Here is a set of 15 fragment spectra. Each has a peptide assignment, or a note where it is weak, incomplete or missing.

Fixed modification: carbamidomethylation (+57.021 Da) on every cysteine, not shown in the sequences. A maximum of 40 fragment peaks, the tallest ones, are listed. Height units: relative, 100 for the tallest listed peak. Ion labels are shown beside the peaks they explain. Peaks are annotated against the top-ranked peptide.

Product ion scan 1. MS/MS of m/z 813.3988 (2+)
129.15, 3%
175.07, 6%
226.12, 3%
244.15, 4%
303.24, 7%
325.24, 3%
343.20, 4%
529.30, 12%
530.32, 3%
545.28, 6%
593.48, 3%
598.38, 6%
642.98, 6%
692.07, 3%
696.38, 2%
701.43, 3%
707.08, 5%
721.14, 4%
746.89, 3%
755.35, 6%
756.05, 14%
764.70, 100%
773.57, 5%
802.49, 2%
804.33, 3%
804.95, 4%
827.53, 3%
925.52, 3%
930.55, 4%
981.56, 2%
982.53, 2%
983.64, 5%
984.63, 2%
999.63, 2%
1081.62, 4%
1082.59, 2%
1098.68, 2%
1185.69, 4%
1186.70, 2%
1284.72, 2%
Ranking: none found
Observed mass: 1624.783 Da

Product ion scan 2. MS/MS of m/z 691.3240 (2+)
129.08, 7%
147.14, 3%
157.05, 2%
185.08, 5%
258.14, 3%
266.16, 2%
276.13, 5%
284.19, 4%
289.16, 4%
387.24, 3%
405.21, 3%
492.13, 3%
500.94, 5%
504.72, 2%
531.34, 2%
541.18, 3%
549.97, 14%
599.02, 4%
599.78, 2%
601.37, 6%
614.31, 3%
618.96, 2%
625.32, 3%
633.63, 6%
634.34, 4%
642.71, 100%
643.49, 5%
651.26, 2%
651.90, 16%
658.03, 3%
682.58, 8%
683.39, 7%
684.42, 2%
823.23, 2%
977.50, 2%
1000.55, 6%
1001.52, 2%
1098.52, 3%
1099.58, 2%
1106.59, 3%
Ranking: unidentified
Observed mass: 1380.633 Da

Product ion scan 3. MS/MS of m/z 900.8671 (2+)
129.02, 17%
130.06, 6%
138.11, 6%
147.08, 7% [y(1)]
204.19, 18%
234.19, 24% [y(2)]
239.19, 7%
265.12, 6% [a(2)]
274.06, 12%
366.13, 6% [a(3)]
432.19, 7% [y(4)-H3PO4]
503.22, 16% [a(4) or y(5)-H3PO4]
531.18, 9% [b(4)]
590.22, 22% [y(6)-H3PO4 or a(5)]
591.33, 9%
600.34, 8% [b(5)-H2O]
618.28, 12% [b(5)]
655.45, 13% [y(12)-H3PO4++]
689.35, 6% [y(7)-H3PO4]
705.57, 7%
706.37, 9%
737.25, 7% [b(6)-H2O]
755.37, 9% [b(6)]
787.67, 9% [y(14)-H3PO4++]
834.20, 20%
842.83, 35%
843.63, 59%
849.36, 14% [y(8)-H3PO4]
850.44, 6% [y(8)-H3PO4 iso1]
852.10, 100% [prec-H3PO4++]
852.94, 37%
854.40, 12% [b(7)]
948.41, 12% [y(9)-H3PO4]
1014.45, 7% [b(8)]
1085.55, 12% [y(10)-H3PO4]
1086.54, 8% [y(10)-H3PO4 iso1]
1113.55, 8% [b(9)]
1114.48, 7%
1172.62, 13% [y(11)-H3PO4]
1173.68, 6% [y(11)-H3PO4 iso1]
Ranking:
* EYTHSHVCVSAS(ph)ESK 55%
* EYTHSHVCVS(ph)ASESK 40%
The fragments leave the site open.
Protein match: Kinesin-like protein KIF1A (KIF1A, Q12756)
Species: Homo sapiens
Observed mass: 1799.720 Da

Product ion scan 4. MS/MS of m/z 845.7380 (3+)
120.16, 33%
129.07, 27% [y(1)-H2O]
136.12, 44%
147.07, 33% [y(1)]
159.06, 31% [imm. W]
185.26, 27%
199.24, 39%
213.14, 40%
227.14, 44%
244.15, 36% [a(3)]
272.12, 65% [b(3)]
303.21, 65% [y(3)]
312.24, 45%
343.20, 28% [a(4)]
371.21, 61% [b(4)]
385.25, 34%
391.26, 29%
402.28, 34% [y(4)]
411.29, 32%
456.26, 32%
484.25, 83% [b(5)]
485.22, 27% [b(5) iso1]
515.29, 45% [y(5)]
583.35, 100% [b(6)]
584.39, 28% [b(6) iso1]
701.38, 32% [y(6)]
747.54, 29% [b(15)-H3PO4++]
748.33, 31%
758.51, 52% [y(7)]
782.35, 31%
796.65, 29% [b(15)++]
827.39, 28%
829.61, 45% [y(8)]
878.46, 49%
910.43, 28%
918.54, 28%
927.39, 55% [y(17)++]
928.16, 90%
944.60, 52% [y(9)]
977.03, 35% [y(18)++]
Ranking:
* GDVVLVVPSDS(ph)EADQDAGWLVGVK 55%
* GDVVLVVPS(ph)DSEADQDAGWLVGVK 45%
The fragments leave the site open.
Protein match: Amphiphysin (AMPH, P49418)
Species: Homo sapiens
Observed mass: 2534.192 Da

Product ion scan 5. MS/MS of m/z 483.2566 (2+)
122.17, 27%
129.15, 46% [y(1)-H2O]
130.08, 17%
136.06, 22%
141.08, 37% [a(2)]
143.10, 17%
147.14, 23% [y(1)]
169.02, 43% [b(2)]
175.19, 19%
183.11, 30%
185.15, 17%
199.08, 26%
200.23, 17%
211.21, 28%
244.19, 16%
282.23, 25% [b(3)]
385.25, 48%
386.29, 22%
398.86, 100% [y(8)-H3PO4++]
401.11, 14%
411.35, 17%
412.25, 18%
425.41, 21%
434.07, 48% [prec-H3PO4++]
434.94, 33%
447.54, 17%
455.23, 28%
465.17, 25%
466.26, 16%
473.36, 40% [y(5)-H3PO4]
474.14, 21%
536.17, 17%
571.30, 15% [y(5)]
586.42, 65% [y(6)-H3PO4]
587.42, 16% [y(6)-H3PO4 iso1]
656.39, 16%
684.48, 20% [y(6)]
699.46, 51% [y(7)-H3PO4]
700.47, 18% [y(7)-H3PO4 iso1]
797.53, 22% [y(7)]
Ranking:
* APIISGVT(ph)K 75%
* APIIS(ph)GVTK 25%
The fragments leave the site open.
Protein match: Tubulin polymerization-promoting protein (TPPP, O94811)
Species: Homo sapiens
Observed mass: 964.499 Da

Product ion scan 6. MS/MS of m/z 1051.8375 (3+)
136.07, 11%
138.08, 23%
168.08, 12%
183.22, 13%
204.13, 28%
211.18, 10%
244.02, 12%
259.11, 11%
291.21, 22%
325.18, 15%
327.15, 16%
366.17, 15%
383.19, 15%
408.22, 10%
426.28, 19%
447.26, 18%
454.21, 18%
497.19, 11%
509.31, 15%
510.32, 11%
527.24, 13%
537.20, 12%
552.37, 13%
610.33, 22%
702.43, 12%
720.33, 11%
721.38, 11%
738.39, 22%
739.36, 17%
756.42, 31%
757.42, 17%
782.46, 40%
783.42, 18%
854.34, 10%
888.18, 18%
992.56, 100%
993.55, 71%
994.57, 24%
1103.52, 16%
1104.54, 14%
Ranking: unassigned
Observed mass: 3152.491 Da

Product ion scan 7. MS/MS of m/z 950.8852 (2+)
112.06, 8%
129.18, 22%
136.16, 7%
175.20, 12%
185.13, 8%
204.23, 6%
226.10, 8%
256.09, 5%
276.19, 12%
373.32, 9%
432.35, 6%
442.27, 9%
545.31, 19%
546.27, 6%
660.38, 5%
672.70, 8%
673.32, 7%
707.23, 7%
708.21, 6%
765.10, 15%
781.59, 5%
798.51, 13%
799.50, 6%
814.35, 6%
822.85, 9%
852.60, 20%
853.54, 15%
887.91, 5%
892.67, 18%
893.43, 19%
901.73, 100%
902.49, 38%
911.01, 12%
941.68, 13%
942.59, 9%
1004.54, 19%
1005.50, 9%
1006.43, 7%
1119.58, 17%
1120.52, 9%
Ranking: none found
Observed mass: 1899.756 Da

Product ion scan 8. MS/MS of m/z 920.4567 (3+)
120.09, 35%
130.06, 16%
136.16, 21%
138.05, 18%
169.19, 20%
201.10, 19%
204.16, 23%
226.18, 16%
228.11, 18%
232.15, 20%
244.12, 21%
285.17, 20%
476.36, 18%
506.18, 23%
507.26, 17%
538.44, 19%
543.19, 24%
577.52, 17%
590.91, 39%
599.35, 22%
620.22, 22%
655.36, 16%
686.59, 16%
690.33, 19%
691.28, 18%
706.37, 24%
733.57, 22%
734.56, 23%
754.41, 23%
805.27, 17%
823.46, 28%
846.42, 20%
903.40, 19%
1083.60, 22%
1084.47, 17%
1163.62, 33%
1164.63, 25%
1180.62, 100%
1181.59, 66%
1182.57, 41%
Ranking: no confident match
Observed mass: 2758.348 Da

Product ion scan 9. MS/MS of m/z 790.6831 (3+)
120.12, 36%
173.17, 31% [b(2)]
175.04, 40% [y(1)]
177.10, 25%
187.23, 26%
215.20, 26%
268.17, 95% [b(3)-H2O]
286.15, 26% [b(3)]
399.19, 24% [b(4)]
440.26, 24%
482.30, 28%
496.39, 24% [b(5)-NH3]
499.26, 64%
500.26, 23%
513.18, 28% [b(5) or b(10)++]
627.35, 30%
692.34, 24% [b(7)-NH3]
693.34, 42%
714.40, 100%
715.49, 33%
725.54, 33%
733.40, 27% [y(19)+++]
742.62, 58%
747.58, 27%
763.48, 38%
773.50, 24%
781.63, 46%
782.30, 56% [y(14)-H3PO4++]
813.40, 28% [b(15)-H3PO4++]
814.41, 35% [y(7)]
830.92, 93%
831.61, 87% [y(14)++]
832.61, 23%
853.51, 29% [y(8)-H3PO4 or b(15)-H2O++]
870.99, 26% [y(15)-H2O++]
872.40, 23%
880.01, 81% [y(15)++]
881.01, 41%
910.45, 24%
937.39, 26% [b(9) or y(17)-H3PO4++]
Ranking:
* ATLLNVPDLSDS(ph)IHS(ph)ANASER 30%
* ATLLNVPDLS(ph)DSIHS(ph)ANASER 25%
* ATLLNVPDLSDS(ph)IHSANAS(ph)ER 20%
* ATLLNVPDLS(ph)DSIHSANAS(ph)ER 15%
The fragments leave the site open.
Protein match: Tight junction protein 1 (TJP1, Q07157)
Species: Homo sapiens
Observed mass: 2369.027 Da

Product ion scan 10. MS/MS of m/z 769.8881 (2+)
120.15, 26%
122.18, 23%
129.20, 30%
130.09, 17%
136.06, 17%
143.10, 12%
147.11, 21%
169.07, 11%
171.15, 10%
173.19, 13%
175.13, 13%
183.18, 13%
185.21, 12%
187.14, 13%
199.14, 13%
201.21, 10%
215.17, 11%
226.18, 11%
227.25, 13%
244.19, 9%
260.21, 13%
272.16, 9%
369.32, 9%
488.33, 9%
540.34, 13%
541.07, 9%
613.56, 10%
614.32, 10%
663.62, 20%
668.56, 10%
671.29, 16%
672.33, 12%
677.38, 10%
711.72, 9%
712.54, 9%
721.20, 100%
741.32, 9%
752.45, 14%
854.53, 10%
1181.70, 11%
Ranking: unknown
Observed mass: 1537.762 Da

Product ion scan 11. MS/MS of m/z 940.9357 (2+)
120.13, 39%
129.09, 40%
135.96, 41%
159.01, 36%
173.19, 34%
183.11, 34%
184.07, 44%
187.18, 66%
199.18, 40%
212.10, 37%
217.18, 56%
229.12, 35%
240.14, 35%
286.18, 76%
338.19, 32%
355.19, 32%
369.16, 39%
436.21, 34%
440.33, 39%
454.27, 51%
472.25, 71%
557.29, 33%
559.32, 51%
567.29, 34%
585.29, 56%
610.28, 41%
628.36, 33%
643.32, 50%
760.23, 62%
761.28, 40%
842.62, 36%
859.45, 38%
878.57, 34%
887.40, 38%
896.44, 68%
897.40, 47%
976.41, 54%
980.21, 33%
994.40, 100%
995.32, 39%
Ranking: no confident match
Observed mass: 1879.857 Da

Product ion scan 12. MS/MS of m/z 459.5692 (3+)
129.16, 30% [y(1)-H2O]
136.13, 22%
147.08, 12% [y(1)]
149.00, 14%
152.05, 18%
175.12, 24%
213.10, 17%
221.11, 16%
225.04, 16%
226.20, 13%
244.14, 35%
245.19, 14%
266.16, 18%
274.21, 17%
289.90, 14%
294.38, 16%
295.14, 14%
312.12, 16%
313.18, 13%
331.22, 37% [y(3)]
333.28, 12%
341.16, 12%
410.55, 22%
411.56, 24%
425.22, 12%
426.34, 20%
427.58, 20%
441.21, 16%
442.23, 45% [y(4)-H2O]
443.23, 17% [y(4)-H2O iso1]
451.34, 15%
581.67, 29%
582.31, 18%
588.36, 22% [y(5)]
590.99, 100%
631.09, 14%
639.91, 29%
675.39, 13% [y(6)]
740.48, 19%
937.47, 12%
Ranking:
* EDDKTLSKEPSK 85%
* VET(ph)KVSVELHR 10%
Different peptides fit this precursor.
Observed mass: 1375.686 Da

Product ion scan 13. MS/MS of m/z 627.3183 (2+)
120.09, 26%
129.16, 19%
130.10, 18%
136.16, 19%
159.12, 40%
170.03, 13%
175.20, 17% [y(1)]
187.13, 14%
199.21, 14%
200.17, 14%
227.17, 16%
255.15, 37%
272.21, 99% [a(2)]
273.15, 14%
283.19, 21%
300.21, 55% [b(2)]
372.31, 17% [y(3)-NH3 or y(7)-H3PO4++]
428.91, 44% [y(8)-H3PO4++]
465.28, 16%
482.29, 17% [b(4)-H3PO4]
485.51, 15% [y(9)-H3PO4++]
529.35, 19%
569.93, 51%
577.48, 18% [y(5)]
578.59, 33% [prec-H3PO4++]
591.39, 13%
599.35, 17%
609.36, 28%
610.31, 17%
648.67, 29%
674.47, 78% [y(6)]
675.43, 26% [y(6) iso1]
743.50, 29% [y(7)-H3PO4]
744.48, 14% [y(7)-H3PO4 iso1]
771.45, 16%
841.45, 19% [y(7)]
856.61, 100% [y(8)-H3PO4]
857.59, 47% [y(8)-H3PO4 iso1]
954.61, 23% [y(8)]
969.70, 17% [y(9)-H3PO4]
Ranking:
* WLLS(ph)PSTTLR 99%
Protein match: Protein-arginine deiminase type-2 (PADI2, Q9Y2J8)
Species: Homo sapiens
Observed mass: 1252.622 Da

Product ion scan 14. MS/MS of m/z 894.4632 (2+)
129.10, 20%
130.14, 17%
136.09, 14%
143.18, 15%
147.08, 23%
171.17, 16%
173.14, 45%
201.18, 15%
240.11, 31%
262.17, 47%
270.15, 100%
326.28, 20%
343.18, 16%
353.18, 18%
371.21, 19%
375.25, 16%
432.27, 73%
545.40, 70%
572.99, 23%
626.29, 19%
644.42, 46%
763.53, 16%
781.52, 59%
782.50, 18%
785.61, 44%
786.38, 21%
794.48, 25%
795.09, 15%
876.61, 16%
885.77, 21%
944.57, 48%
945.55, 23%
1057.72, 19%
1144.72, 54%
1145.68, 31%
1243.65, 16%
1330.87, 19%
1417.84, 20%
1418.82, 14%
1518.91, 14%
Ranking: unidentified
Observed mass: 1786.912 Da

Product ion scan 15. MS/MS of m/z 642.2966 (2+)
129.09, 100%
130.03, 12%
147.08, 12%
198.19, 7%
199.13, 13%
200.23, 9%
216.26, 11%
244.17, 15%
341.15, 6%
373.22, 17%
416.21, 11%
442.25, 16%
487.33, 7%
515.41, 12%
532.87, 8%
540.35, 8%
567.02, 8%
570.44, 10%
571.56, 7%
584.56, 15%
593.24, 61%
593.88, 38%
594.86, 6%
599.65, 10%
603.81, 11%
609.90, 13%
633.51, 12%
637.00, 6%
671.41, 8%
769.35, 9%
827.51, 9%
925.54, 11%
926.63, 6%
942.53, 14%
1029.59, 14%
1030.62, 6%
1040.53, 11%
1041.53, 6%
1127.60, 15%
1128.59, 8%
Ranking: no confident match
Observed mass: 1282.579 Da

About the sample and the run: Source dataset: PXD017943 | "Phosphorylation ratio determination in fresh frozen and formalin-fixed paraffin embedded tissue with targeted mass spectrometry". The sample comes from Homo sapiens. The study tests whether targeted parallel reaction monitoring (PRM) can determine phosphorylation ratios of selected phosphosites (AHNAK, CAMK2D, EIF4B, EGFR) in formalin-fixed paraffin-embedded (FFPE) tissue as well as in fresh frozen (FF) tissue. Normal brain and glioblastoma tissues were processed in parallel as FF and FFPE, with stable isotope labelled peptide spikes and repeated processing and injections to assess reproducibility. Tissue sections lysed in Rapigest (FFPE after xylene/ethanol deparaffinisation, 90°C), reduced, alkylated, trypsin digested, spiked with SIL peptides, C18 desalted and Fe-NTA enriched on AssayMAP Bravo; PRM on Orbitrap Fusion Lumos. Instrument used: Orbitrap Fusion Lumos. Fragment masses are of low resolution, good to about 0.5 m/z.